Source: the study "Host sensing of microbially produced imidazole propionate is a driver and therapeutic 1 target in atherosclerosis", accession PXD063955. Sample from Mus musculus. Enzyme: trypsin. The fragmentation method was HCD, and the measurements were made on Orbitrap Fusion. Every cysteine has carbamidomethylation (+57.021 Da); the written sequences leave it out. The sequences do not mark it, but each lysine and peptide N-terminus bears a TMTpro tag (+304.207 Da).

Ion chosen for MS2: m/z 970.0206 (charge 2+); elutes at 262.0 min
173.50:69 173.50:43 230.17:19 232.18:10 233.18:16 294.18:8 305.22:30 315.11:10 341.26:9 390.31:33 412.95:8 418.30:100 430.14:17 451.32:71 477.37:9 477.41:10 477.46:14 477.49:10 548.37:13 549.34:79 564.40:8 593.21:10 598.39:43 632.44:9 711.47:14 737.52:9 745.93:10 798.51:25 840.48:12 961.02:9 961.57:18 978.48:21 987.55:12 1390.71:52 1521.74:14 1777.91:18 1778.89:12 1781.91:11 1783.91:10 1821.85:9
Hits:
- LMPGCDYSLFK (99%)
Theoretical neutral mass: 1938.0240 Da; Bond coverage: 7 of 10; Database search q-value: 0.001; Species: Mus musculus; Precursor neutral mass: 1938.027 Da; Specificity: one end was not made by the enzyme; Stretches of unproven order: P3-D6
Assignments:
173.50 69 ?
173.50 43 ?
230.17 19 ?
232.18 10 ?
233.18 16 ?
294.18 8 ?
305.22 30 whole tag
315.11 10 internal PGC
341.26 9 ?
390.31 33 a1
412.95 8 ?
418.30 100 b1
430.14 17 internal PGCD
451.32 71 y1
477.37 9 ?
477.41 10 ?
477.46 14 ?
477.49 10 ?
548.37 13 ?
549.34 79 b2
564.40 8 ?
593.21 10 internal PGCDY
598.39 43 y2
632.44 9 ?
711.47 14 y3
737.52 9 ?
745.93 10 ?
798.51 25 y4
840.48 12 ?
961.02 9 precursor-H2O(2+)
961.57 18 y5
978.48 21 b6
987.55 12 ?
1390.71 52 y9
1521.74 14 y10
1777.91 18 ?
1778.89 12 ?
1781.91 11 ?
1783.91 10 ?
1821.85 9 ?